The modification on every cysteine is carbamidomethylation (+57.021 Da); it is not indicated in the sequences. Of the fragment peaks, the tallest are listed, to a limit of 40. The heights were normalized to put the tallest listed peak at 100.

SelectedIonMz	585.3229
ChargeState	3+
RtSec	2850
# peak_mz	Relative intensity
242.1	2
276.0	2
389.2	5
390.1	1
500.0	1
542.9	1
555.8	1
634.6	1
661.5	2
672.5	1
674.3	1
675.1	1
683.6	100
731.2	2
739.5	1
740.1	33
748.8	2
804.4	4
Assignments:
y2 276.0
y3 389.2
b13++ 683.6
b14++ 740.1
b15++ 804.4
y3 13C 390.1
Top hit: TRPLAQASRATPDIKE
Estimated probability: 90%
Modified residues: none | Precursor mass error: -0.8 ppm | Explained intensity: 89% | Residues the ladder does not order: T1-D13

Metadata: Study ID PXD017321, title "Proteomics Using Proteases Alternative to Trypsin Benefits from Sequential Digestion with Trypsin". Species of origin: Schizosaccharomyces pombe OY26. Cells lysed in RIPA with protease inhibitors, short in-gel run on 4-12% Bis-Tris gel, reduction/alkylation, in-gel digestion (AspN or GluC, 16 h), C18 StageTip desalting; nanoLC C18 110 min gradient, Orbitrap Elite, top-20 CID in ion trap. Recorded for this sample: strain: oy26; material: whole cell lysate; extract: in-gel digest with GluC. The peptides result from digestion with Glu-C. For these measurements the instrument was LTQ Orbitrap Elite and fragmentation was done by CID. Expect fragment mass errors of up to 0.5 m/z.